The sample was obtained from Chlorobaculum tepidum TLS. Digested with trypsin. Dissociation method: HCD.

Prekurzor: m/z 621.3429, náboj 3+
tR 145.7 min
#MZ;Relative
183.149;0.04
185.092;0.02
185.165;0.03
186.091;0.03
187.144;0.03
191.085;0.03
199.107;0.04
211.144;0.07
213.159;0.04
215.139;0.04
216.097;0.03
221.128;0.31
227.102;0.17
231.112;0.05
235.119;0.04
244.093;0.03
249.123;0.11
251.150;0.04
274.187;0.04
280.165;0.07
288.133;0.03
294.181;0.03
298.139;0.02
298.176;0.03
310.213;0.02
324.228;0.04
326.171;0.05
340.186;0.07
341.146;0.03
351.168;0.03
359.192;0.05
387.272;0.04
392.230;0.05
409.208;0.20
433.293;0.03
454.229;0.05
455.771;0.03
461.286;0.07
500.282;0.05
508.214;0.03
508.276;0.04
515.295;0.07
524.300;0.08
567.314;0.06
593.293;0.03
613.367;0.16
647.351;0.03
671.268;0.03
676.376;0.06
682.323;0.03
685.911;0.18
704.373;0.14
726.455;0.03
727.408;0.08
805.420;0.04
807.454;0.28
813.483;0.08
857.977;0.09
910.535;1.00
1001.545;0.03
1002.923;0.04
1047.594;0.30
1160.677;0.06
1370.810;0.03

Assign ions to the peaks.
274.187,y2 +VR
387.272,y3 +L
613.367,y5 +PE
726.455,y6 +I
813.483,y7 +S
910.535,y8 +P
455.771,y8++
1047.594,y9 +H
524.300,y9++
1160.677,y10 +L
1370.810,y12 +PL
685.911,y12++
807.454,y15++ +GGE
857.977,y16++ +T
249.123,b2 +FT
515.295,y9-H2O++
231.112,b2-H2O
288.133,b3-H2O
221.128,a2
183.149,int(PL-CO)
185.092,int(PS)
185.165,int(LV-CO)
199.107,int(EP-CO)
211.144,int(PL)
213.159,int(LV)
216.097,int(TGG)
227.102,int(EP)
235.119,int(HP)
244.093,int(GGE)
251.150,int(LH)
280.165,int(PSI-H2O)
298.176,int(PSI)
324.228,int(PLL)
340.186,int(EPL)
341.146,int(GGEP)
461.286,int(PLLH)

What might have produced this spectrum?
1) FTGGEPLLHPSIPELVR 99%